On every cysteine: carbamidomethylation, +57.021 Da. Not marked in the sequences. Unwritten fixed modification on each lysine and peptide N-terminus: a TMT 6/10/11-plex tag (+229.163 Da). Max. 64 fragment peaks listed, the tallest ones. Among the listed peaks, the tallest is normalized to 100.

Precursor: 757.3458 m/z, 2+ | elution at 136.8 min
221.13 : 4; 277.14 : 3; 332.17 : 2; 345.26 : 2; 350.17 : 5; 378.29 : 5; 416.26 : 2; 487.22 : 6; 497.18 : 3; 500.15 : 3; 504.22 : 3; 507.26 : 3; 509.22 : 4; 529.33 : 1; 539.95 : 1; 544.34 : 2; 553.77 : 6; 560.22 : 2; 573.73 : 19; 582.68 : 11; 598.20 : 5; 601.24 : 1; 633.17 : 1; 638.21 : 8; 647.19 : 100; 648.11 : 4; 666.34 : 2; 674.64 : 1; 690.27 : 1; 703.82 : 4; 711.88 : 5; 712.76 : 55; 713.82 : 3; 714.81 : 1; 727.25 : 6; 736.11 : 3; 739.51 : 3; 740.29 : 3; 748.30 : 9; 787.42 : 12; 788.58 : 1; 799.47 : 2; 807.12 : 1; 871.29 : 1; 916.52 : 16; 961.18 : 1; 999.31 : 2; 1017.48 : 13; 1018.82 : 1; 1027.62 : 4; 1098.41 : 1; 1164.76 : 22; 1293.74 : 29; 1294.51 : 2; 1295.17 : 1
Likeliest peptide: DAAGGWETFEMA
Est. probability: 0.99
Modifications: only the fixed ones | Chemical formula: C64[13C]4H97N14[15N]O22S | Explained intensity: 34% | Bond coverage: 8 of 11 | Protein's organism: Paratrimastix pyriformis | Measured neutral mass: 1512.677 Da | Residues the ladder does not order: D1-A2, G5-W6, M11-A12
Peak annotations:
1293.74 b10
1164.76 b9
916.52 b7
1017.48 b8
787.42 b6
748.30 prec-H2O^2
727.25 y6
487.22 b3
598.20 y5
350.17 y3
221.13 y2
1027.62 y9
497.18 y4
416.26 b2
544.34 b4
788.58 b6 M+1

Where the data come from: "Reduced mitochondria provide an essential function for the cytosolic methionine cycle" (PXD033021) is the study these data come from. Species of origin: Paratrimastix pyriformis. Sample details: material: cells; tmt channels: differential centrifugation subcellular fractions (LOPIT). Digestion: trypsin. Data were collected with CID fragmentation on Orbitrap Fusion. Fragment tolerance: 0.5 m/z.